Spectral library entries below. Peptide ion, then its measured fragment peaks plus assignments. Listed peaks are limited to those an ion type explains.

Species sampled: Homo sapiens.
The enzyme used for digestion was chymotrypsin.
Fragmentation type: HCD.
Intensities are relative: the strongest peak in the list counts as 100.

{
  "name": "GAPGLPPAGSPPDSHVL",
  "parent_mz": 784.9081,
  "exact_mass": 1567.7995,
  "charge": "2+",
  "Mz": [1173.592, 587.300, 396.225, 368.230, 764.395, 1076.539, 720.879, 283.141, 268.166, 155.082, 1155.581, 455.263, 908.449, 979.485, 578.295, 538.774, 226.119, 493.279, 465.284, 410.205, 365.219, 851.428, 225.099, 324.168, 805.421, 231.171, 213.160, 633.301, 266.151, 1058.530],
  "RelativeIntensity": [100, 83, 31, 29, 22, 17, 16, 14, 12, 8, 7, 6, 5, 5, 4, 4, 4, 3, 3, 3, 3, 2, 2, 2, 2, 2, 2, 2, 1, 1],
  "ion": ["y12+", "y12++", "b5+", "y3+", "y7+", "y11+", "y15++", "b4+", "int. PGL", "int. PG", "y12-H2O+", "y4+", "y9+", "y10+", "y12-H2O++", "y11++", "b3+", "b6+", "a6+", "int. PPAGS", "int. PGLP", "y8+", "int. SH", "int. SHV", "b10+", "y2+", "y2-H2O+", "int. PPDSHV", "int. PPA", "y11-H2O+"]
}
Confidence: 0.99

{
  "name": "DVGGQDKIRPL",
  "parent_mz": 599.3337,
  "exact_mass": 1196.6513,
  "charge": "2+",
  "Mz": [492.287, 983.565, 187.108, 541.821, 741.464, 626.436, 385.257, 229.155, 590.823, 498.341, 463.776, 215.103, 485.261, 969.513, 926.544, 590.329, 869.522, 358.137, 813.412, 483.774, 966.539, 272.125, 329.147, 243.109, 572.233, 426.260, 952.489, 426.753, 457.206, 435.265, 483.282, 700.328, 533.787, 852.495, 533.309, 795.402, 785.417, 115.051, 244.094, 244.130],
  "RelativeIntensity": [100, 61, 55, 46, 27, 24, 23, 21, 21, 19, 18, 16, 13, 12, 11, 9, 9, 8, 8, 6, 6, 5, 4, 4, 4, 4, 4, 4, 3, 3, 2, 2, 2, 2, 2, 2, 1, 1, 1, 1],
  "ion": ["y9++", "y9+", "a2+", "y10++", "y6+", "y5+", "y3+", "y2+", "precursor-NH3++", "y4+", "y8++", "b2+", "b9++", "b9+", "y8+", "precursor-H2O++", "y7+", "int. GGQD", "b8+", "y9-NH3++", "y9-NH3+", "b3+", "b4+", "int. GGQ", "b6+", "y7-H2O++", "b9-NH3+", "y7-NH3++", "b5+", "y7++", "y9-H2O++", "b7+", "b10++", "y7-NH3+", "y10-NH3++", "b8-H2O+", "a8+", "int. GG", "int. QD", "a3+"]
}
Confidence: 0.99

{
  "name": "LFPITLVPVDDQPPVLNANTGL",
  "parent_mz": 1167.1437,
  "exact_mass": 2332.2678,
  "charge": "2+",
  "Mz": [995.555, 524.346, 784.499, 425.277, 1549.790, 685.430, 294.182, 978.531, 407.266, 667.420, 312.193, 555.243, 183.149, 766.488, 1532.770, 977.544, 756.504, 572.346, 358.213, 592.347, 521.310, 554.335, 1338.732, 211.144, 216.098, 652.295, 702.380, 589.295, 261.160, 427.293, 1531.781, 215.139, 310.213, 386.204, 314.208, 898.501, 290.172, 233.165, 401.179, 404.215, 1123.609],
  "RelativeIntensity": [100, 35, 32, 27, 26, 24, 20, 19, 19, 18, 18, 15, 12, 12, 12, 11, 11, 11, 10, 10, 10, 10, 8, 8, 8, 7, 7, 7, 7, 6, 6, 6, 6, 6, 6, 5, 5, 5, 5, 5, 4],
  "ion": ["y10+", "int. PITLV", "b7+", "int. PITL", "y15+", "b6+", "int. PPV", "y10-NH3+", "int. PPVL", "b6-H2O+", "int. PIT", "int. PVDDQ", "int. PI-CO", "b7-H2O+", "y15-NH3+", "y10-H2O+", "a7+", "b5+", "b3+", "int. PPVLNA", "int. PPVLN", "b5-H2O+", "b12+", "int. PI", "int. NT", "int. PVDDQP", "y7+", "y6+", "b2+", "int. ITLV", "y15-H2O+", "int. IT", "int. LVP", "y4-H2O+", "int. TLV", "y9+", "y3+", "a2+", "int. NANT", "y4+", "y11+"]
}
Confidence: 0.99

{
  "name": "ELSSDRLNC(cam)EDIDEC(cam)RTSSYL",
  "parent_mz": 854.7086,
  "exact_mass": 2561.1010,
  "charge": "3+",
  "Mz": [1130.481, 1160.498, 1125.477, 1134.482, 215.140, 1116.975, 1216.014, 295.166, 1319.557, 1015.454, 886.411, 1301.547, 897.445, 1207.009, 1243.566, 1090.966, 1358.593, 243.135, 1081.960, 223.108, 783.402, 1151.991, 997.433, 405.109, 915.456, 726.380, 251.103, 1057.476, 660.283, 996.925, 1073.459, 312.156, 1151.493, 225.124, 670.318, 1547.668, 529.242, 1186.518, 1047.448, 1107.966, 519.152, 245.078, 801.413],
  "RelativeIntensity": [100, 96, 86, 72, 71, 53, 44, 41, 41, 39, 37, 36, 30, 27, 23, 22, 22, 19, 19, 17, 16, 15, 15, 14, 14, 13, 12, 11, 11, 11, 10, 10, 9, 9, 9, 8, 8, 8, 7, 7, 7, 7, 7],
  "ion": ["y9+", "y19++", "b19-H2O++", "b19++", "a2+", "y18++", "b20++", "y2+", "b11+", "y8+", "y7+", "b11-H2O+", "b8-H2O+", "b20-H2O++", "y10+", "b18++", "y11+", "b2+", "b18-H2O++", "int. SY-CO", "b7-H2O+", "y19-NH3++", "b16++ isotope", "int. C(cam)ED", "b8+", "y6+", "int. SY", "b9-H2O+", "b11++", "b16++", "y17++", "b3-H2O+", "y19-H2O++", "b2-H2O+", "b6-H2O+", "b13+", "b9-H2O++", "b10-H2O+", "b17++", "y18-H2O++", "int. NC(cam)ED", "int. ED", "b7+"]
}
Confidence: 0.99

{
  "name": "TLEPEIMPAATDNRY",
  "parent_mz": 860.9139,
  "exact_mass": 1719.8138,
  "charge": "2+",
  "Mz": [907.430, 1038.471, 1377.651, 340.188, 187.145, 215.140, 689.329, 1151.554, 452.227, 471.229, 344.183, 423.226, 668.302, 739.336, 1280.599],
  "RelativeIntensity": [100, 34, 34, 24, 23, 23, 16, 15, 11, 9, 6, 5, 5, 5, 5],
  "ion": ["y8+", "y9+", "y12+", "int. LEP", "a2+", "b2+", "y12++", "y10+", "y3+", "int. PEIM", "b3+", "b4-H2O+", "y5+", "y6+", "y11+"]
}
Confidence: 0.99

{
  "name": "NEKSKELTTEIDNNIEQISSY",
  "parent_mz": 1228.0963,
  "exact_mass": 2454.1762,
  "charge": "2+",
  "Mz": [1097.558, 993.987, 1050.530, 1273.667, 1219.590, 829.444, 1160.583, 985.479, 1388.695, 930.488, 1729.865, 244.093, 1042.021, 929.959, 1031.540, 1219.093, 1858.907, 597.290, 1085.537, 371.193, 716.360, 808.894, 1094.046, 865.436, 1129.056, 587.316, 1616.783, 1502.738, 1041.525, 258.109, 457.205, 698.349, 726.332, 269.114, 459.221, 1137.562],
  "RelativeIntensity": [100, 64, 56, 48, 45, 45, 40, 34, 34, 33, 33, 28, 26, 24, 23, 22, 22, 21, 21, 20, 20, 20, 18, 18, 15, 15, 15, 15, 15, 15, 14, 14, 13, 13, 11, 11],
  "ion": ["y19-H2O++", "b17++", "b18++", "b11+", "precursor-NH3++", "b7+", "b10+", "b17-NH3++", "b12+", "b8+", "b15+", "b2+", "b18-NH3++", "b16++", "b9+", "precursor-H2O++", "b16+", "y5+", "b19-NH3++", "int. IEQ", "b6+", "b14++", "b19++", "b15++", "b20-NH3++", "b5+", "b14+", "b13+", "b18-H2O++", "int. EQ", "int. IDNN", "b6-H2O+", "y6+", "y2+", "b4+", "b20++"]
}
Confidence: 0.99